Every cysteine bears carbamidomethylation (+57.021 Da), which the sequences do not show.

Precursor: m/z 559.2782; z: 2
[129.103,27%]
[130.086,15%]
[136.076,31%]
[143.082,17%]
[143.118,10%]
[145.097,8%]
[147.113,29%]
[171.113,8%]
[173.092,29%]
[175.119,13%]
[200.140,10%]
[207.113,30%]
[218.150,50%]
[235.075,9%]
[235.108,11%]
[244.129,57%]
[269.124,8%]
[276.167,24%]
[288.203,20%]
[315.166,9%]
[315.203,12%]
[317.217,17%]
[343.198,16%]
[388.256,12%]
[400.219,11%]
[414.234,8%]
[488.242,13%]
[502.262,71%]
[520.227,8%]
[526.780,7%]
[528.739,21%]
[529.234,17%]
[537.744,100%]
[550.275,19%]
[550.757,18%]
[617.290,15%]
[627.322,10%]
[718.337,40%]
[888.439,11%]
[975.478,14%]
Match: AASGLTDPETR
Probability: 99%
Competing matches: none close
Modified residues: none
Backbone bonds with an ion: 7 of 10
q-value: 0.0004
Protein's organism: Dictyostelium discoideum
Measured neutral mass: 1116.542 Da
Residues whose order the peaks leave open: G4-L5, P8-E9
Ion assignments:
m/z 175.12: y(1)+
m/z 276.17: y(2)+
m/z 502.26: y(4)+
m/z 617.29: y(5)+
m/z 718.34: y(6)+
m/z 888.44: y(8)+
m/z 975.48: y(9)+
m/z 488.24: y(9)++
m/z 143.08: b(2)+
m/z 400.22: b(5)+
m/z 269.12: b(4)-H2O+
m/z 550.28: precursor-H2O++

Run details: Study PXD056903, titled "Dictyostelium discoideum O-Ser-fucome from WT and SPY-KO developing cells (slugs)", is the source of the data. Material from Dictyostelium discoideum was analysed. Anti-FOS antibody bead immunoprecipitation from CHAPS lysate, elution with methylfucoside in urea, reduction, alkylation, LysC/trypsin digestion, C18 cleanup; nanoLC 75 min gradient, Q Exactive Plus, stepped HCD, top 20. Sample details: strain: AX3; genotype: wild type; treatment: immunoprecipitation with anti-O-Ser-fucose antibody; extract: anti-FOS immunoprecipitate. Proteolysis was carried out with trypsin. Acquisition details: instrument Q Exactive Plus, fragmentation HCD.